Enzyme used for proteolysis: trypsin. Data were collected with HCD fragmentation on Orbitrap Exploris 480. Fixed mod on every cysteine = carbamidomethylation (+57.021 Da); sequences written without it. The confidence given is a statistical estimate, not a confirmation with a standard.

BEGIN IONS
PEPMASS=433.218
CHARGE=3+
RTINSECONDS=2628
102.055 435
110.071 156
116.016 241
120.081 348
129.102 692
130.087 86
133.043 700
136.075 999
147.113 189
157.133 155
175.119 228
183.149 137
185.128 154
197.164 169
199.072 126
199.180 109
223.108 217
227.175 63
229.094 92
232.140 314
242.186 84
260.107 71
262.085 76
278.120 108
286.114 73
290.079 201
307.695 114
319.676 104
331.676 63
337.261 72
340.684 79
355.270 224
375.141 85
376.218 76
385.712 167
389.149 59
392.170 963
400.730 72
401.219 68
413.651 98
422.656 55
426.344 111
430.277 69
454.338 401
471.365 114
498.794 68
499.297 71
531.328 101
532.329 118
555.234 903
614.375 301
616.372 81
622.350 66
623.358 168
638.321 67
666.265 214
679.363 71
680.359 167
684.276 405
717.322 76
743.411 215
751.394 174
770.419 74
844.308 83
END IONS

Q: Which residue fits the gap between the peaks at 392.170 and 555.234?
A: Gap of 163.064 observed, consistent with residue mass 163.063 for tyrosine (Y).

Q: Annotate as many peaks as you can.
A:
175.119: y1 +R
232.140: y2 +G
392.170: y3 +C
555.234: y4 +Y
278.120: y4(2+)
684.276: y5 +E
844.308: y6 +C
422.656: y6(2+)
242.186: b2 +KI
355.270: b3 +I
454.338: b4 +V
743.411: b6 +CE
375.141: y3-NH3
666.265: y5-H2O
413.651: y6-H2O(2+)
337.261: b3-H2O
426.344: a4
199.180: II-CO internal
227.175: II internal
260.107: VC internal
262.085: CE-CO internal
290.079: CE internal
389.149: VCE internal
102.055: Imm-E
133.043: Imm-C(cam)
136.075: Imm-Y

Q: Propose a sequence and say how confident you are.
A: KIIVCEYCGR, probability 99%

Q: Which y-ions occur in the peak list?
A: y1, y2, y3, y4, y5 and y6.